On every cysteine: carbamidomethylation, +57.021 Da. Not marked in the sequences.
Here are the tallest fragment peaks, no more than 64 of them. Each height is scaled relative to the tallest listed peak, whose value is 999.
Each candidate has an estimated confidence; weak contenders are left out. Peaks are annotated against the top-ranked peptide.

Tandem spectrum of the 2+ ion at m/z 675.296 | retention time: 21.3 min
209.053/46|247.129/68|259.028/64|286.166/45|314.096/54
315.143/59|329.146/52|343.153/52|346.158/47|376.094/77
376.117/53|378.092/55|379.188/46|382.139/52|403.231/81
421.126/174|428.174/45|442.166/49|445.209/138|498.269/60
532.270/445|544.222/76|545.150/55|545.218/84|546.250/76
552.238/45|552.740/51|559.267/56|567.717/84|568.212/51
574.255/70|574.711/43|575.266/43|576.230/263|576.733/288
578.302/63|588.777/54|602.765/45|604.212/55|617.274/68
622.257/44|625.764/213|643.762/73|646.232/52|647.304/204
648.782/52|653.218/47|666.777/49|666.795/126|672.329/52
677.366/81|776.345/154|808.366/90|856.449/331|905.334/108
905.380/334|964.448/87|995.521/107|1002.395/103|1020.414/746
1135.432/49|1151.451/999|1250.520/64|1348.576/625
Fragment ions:
y2+ 247.129
int(MDE) 376.117
y3+ 403.231
b4+ 445.209
y4+ 532.270
b9++ 552.238
b9++ 13C 552.740
y9-NH3++ 567.717
b5+ 574.255
y9++ 576.230
y9++ 13C 576.733
y10++ 625.764
y5+ 647.304
prec-NH3++ 666.777
y6+ 776.345
y7+ 905.380
y8-H2O+ 1002.395
y8+ 1020.414
y9+ 1151.451
y10+ 1250.520
Peptide matches:
* VVMDEEDERVE 99%
Explained intensity: 55%; Species: Caulobacter vibrioides; Neutral mass: 1348.577 Da; Specificity: one end was not made by the enzyme; Order not fixed by the main ion series: V10-E11

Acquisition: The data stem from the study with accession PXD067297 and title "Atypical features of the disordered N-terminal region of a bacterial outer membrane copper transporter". The material is from Caulobacter vibrioides NA1000. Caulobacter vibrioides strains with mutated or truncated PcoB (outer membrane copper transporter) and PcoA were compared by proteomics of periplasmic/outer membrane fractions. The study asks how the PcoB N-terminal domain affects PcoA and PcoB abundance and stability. Conditions of this sample: strain: NA1000; medium: PYE. The protease used was trypsin. Acquired on timsTOF Pro.